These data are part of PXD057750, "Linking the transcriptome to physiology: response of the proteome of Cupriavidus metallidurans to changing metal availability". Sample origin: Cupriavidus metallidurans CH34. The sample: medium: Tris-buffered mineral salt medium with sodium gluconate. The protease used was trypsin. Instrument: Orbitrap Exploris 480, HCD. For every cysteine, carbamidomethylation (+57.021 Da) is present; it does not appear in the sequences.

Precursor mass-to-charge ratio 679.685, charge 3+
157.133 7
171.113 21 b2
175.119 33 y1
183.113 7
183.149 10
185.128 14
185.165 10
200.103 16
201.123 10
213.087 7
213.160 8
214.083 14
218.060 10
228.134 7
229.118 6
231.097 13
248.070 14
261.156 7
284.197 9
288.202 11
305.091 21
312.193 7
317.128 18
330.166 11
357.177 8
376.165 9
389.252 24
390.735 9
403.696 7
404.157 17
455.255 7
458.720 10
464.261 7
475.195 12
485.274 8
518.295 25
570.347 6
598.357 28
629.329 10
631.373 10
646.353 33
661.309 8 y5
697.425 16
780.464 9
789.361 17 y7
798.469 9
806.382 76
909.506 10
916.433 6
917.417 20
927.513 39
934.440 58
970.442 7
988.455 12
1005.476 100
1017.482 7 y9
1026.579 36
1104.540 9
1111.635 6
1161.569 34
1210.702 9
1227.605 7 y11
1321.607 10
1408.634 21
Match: AVEAQPITPLDLGAWQGDR
Assignment confidence: probable
Chemical formula: C90H141N25O29
Calculated mass: 2036.0327 Da
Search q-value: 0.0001
From protein: Uncharacterized protein (Rmet_2832, Q1LJH1)
Protein positions: 2-20
Species: Cupriavidus metallidurans
Observed mass: 2036.033 Da
Order not shown by the fragments: A1-V2, E3-T8, P9-L10, D11-L12, G13-A14, W15-D18